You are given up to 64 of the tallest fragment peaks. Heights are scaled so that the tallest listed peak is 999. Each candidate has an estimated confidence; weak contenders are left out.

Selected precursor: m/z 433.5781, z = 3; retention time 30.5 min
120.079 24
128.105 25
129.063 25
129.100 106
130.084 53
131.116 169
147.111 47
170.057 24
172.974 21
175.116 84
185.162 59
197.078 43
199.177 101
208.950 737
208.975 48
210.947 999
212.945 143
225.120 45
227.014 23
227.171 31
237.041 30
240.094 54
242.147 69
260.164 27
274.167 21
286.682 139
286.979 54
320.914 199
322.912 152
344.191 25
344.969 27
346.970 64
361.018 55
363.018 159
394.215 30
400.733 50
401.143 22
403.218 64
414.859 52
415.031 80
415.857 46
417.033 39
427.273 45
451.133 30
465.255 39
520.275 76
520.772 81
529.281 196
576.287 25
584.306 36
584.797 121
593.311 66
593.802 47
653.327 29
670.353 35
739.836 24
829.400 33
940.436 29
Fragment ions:
m/z 175.12: y1
m/z 286.68: y4(2+)
m/z 344.19: y5(2+)
m/z 400.73: y6(2+)
m/z 465.26: y7(2+)
m/z 529.28: y8(2+)
m/z 593.31: y9(2+)
m/z 242.15: b2
m/z 427.27: y3-NH3
m/z 670.35: y5-NH3
m/z 520.28: y8-H2O(2+)
m/z 520.77: y8-NH3(2+)
m/z 584.31: y9-H2O(2+)
m/z 584.80: y9-NH3(2+)
m/z 225.12: b2-NH3
Candidate peptides: {"LQQELDQLRR": "99%"}
Mods: none
Chemical formula: C54H95N19O18
Calculated mass: 1297.7102 Da
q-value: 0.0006
Protein's organism: Arabidopsis thaliana
Observed mass: 1297.712 Da

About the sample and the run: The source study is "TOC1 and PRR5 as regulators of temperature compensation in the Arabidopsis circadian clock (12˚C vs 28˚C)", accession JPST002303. Sample source (organism): Arabidopsis thaliana. Protein cleavage by trypsin. Recorded with HCD fragmentation (instrument: Orbitrap Exploris 480).